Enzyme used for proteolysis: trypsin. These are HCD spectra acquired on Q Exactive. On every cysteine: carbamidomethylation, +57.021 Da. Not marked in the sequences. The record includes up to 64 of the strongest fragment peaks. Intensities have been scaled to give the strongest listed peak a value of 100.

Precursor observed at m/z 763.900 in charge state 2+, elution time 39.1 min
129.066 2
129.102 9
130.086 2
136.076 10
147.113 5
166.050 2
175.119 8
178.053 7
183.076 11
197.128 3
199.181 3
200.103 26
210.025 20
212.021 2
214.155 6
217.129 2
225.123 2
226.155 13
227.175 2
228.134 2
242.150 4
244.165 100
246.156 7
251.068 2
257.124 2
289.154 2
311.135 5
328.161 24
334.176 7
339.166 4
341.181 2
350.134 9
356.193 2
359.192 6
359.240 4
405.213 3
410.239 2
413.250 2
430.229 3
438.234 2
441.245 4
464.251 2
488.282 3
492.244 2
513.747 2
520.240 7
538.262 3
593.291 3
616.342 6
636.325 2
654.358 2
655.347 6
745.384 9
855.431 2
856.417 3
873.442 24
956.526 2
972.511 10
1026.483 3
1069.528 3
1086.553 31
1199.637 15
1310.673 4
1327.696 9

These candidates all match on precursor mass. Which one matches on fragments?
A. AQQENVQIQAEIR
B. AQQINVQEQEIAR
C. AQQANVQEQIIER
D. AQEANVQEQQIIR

Answer B: AQQINVQEQEIAR. Match counts for b and y ions: 7 for A, 15 for B, 5 for C and 3 for D.

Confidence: near certain
Marked peaks: 175.119 [y1], 183.076 [b2-NH3], 200.103 [b2], 214.155 [internal-QI-CO], 228.134 [internal-IN], 242.150 [internal-QI], 246.156 [y2], 257.124 [internal-QQ], 311.135 [b3-NH3], 328.161 [b3], 356.193 [internal-QIN], 359.240 [y3], 413.250 [a4], 441.245 [b4], 488.282 [y4], 538.262 [b5-NH3], 616.342 [y5], 654.358 [b6], 655.347 [y11-H2O^2+], 745.384 [y6], 855.431 [y7-H2O], 856.417 [y7-NH3], 873.442 [y7], 972.511 [y8], 1069.528 [y9-NH3], 1086.553 [y9], 1199.637 [y10], 1310.673 [y11-NH3], 1327.696 [y11]